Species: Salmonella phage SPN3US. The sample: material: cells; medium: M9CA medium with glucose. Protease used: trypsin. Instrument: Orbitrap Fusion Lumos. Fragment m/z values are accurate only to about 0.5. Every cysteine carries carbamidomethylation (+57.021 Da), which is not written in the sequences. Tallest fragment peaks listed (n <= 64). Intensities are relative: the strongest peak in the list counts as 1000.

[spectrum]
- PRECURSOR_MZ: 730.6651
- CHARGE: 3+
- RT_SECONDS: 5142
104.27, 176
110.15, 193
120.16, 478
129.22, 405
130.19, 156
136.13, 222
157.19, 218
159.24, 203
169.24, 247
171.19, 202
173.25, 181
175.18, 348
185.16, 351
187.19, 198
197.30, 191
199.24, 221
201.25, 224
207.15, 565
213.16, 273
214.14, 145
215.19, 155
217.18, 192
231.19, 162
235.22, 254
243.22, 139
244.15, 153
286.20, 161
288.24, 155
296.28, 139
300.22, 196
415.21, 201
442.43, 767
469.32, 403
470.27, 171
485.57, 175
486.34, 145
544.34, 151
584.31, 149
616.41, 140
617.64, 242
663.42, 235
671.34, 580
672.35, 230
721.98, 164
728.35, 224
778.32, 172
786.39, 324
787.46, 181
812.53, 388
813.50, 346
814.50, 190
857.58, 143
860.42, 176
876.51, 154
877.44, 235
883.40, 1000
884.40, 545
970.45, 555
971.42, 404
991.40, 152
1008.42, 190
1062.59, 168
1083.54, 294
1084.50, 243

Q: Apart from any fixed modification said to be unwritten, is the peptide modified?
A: No, none to report.

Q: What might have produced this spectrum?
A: SFEGNQDVMVLSPDSDFFR (0.99)

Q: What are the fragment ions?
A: 120.16 = F immonium; 157.19 = y1-H2O; 175.18 = y1; 207.15 = a2; 217.18 = b2-H2O; 235.22 = b2 or y3++; 442.43 = y7++; 469.32 = y3; 470.27 = y3 isotope; 584.31 = y4; 663.42 = b6; 671.34 = y5; 672.35 = y5 isotope; 778.32 = b7; 786.39 = y6; 787.46 = y6 isotope; 860.42 = b8-NH3; 877.44 = b8; 883.40 = y7; 884.40 = y7 isotope; 970.45 = y8; 971.42 = y8 isotope; 1008.42 = b9; 1083.54 = y9; 1084.50 = y9 isotope